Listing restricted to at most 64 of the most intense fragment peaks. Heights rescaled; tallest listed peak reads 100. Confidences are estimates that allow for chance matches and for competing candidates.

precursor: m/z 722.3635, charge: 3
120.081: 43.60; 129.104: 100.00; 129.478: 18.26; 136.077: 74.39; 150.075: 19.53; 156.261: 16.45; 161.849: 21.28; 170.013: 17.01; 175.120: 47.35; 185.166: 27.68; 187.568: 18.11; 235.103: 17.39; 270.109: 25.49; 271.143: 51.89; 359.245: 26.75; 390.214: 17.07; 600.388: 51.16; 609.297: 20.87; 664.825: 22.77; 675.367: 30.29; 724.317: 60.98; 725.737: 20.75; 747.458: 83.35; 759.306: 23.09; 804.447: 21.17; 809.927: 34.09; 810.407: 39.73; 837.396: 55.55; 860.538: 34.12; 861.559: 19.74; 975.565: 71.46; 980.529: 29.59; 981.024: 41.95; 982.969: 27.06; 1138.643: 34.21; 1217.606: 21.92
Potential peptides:
1. GVNFEPGDPNYDLFQLAIR: very high, 99%
Mods: none
Chemical formula: C99H145N25O30
Calculated monoisotopic mass: 2164.0589 Da
Mass error: +4.5 ppm
Explained intensity: 55%
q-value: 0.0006
Protein: Ribonucleoside-triphosphate reductase class III catalytic subunit (SAMN02745219_00654, A0A1M6CET6)
Position in protein: 310-328
Annotation: {"120.081": "imm. F", "129.104": "a2+", "136.077": "imm. Y", "175.120": "y1+", "270.109": "internal-PGD", "271.143": "b3+", "359.245": "y3+", "600.388": "y5+", "675.367": "y11++", "747.458": "y6+", "809.927": "y14++", "860.538": "y7+", "975.565": "y8+", "1138.643": "y9+"}

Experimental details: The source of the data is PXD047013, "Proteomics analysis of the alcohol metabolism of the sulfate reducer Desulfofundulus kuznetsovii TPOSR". The sample originates from Desulfofundulus sp. TPOSR. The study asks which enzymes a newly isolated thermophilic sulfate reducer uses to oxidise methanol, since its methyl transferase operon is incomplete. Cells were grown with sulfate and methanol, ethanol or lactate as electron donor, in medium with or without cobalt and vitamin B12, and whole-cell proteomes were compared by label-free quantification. Experimental condition: strain: TPOSR (DSM 110707); genome: GCF_011393055.1; material: cells; treatment: lactate (20 mM) as electron donor; time: mid-exponential phase. The sample was digested using trypsin. Tandem mass spectra were obtained on Orbitrap Exploris 480 by means of HCD fragmentation.